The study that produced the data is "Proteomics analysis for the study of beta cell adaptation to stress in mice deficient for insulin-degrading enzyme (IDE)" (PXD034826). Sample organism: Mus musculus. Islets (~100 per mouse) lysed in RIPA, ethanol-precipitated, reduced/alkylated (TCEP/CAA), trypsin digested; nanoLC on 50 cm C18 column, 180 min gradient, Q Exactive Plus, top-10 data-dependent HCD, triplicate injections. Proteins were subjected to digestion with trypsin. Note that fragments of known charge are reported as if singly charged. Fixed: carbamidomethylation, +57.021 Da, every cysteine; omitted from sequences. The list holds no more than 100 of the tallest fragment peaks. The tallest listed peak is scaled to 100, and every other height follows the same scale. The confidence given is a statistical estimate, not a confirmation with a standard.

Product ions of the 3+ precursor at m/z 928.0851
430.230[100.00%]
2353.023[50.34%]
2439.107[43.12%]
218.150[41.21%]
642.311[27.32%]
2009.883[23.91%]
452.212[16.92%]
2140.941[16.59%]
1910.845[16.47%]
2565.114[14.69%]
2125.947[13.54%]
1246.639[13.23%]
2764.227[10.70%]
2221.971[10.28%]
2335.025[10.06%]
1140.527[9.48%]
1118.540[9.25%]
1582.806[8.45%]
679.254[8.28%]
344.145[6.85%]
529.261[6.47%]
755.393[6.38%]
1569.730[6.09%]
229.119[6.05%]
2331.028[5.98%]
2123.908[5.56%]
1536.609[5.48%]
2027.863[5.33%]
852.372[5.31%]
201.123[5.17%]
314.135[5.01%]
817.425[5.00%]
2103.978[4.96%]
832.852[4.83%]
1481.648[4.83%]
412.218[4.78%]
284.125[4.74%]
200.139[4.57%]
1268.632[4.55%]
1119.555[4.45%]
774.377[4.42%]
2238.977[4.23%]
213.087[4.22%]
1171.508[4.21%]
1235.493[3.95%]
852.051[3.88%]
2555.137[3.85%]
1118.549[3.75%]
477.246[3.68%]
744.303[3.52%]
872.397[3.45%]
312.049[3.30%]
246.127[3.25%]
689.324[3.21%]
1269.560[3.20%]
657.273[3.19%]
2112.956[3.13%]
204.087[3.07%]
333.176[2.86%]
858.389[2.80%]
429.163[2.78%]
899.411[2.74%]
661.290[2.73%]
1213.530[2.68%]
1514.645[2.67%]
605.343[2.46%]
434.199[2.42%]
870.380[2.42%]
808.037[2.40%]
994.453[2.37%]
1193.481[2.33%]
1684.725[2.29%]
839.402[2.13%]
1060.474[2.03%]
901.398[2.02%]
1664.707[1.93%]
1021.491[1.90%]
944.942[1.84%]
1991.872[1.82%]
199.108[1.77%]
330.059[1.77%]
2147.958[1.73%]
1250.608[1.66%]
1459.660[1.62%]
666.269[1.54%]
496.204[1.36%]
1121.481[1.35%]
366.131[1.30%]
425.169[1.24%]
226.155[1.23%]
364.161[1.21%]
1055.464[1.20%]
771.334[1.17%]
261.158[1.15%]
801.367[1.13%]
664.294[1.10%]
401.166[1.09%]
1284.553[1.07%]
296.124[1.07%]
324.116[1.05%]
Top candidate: IDDPTDSKPEDWDKPEHIPDPDAK with a sodium ion in place of a proton (+21.982 Da) (unlocalised), 0.90
Taxon: Mus musculus
Measured neutral mass: 2781.233 Da
Marked peaks: PT internal 199.11, y2-H2O 200.14, a2 201.12, DP internal 213.09, y2 218.15, KP internal 226.16, b2 229.12, PDA internal 284.13, DPT-H2O internal 296.12, DPT internal 314.14, y3 333.18, b3 344.15, PEH internal 364.16, PTDS internal 401.17, y4-H2O 412.22, PDPD internal 425.17, DDPT internal 429.16, y4 430.23, PEHI internal 477.25, PDPDA internal 496.20, PTDSK internal 529.26, y6 642.31, b6 657.27, PEHIPD internal 689.32, b7 744.30, y7 755.39, y13++ 774.38, b14++ 832.85, y22+++ 852.05, b8 872.40, y9 1021.49, y10 1118.55, y10 isotope 1119.56, b11 1235.49, y11 1246.64, b13 1536.61, b14 1664.71, y16 1910.85, b17 2027.86, a18 2112.96, b18-NH3 2123.91, b18 2140.94, b20-H2O 2335.03, b20 2353.02, y21 2439.11, b22 2565.11